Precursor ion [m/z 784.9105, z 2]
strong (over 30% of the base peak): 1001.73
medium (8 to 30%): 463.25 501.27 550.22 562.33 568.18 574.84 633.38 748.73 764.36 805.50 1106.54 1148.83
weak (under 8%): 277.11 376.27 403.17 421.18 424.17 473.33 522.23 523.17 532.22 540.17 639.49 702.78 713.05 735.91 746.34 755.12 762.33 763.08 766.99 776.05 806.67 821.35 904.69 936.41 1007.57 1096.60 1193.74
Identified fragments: 376.27 = y1 +K(+229.16), 463.25 = y2 +S, 562.33 = y3 +V, 633.38 = y4 +A, 748.73 = y5 +D, 805.50 = y6 +G, 904.69 = y7 +V, 1001.73 = y8 +P, 501.27 = y8(2+), 1148.83 = y9 +F, 574.84 = y9(2+), 639.49 = y10(2+) +E, 713.05 = y11(2+) +F, 421.18 = b4, 568.18 = b5 +F, 764.36 = b7 +PV, 821.35 = b8 +G, 936.41 = b9 +D, 1007.57 = b10 +A, 1106.54 = b11 +V, 1193.74 = b12 +S, 403.17 = b4-H2O, 550.22 = b5-H2O, 746.34 = b7-H2O, 540.17 = a5, 776.05 = parent-H2O(2+), 806.67 = y6 isotope
ID: GSFEFPVGDAVSK(+229.16)
Reliability: firm
Modifications: a TMT 6/10/11-plex tag on K13
Error: -1.3 ppm
Explained intensity: 85%
Bond coverage: 11 of 12
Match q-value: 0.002
Measured neutral mass: 1567.806 Da

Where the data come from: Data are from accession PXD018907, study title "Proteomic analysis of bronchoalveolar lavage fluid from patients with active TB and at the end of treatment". Species: Homo sapiens. The sample: material: bronchoalveolar lavage fluid supernatant; mixed groups: active TB pretreatment and end of treatment in one TMT set; extract: albumin and IgG depleted, C18 StageTip fractionated peptides; fraction: fraction 3. Proteins were cut into peptides with trypsin. Precursors were fragmented using CID; instrument: Orbitrap Fusion Lumos. Fragment tolerance: 0.5 m/z.